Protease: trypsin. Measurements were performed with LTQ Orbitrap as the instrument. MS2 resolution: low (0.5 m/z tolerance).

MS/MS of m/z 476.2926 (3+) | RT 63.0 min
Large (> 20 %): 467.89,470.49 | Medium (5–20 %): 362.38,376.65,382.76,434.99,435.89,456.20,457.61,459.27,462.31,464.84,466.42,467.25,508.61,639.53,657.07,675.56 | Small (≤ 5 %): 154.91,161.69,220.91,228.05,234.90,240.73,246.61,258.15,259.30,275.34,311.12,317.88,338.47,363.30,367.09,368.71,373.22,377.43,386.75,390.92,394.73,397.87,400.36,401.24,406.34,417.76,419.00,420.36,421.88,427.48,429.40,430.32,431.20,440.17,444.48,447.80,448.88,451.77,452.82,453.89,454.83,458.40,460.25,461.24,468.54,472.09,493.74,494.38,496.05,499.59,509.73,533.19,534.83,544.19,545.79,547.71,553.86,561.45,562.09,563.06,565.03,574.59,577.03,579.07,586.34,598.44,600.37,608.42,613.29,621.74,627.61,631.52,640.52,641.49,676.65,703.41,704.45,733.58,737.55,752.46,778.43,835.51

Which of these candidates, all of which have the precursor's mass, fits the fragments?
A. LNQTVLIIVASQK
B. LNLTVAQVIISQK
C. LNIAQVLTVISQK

Best fit: C
Matched b and y ions by option: 7 for A, 7 for B and 14 for C.

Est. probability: 0.99
Interpreted peaks: y2 = 275.34, y3 = 362.38, y3 isotope = 363.30, b7++ = 376.65, b9-H2O++ = 467.89, p-H2O+++ = 470.49, y5 = 574.59, b6 = 639.53, b6 isotope = 640.52, y6 = 675.56, y6 isotope = 676.65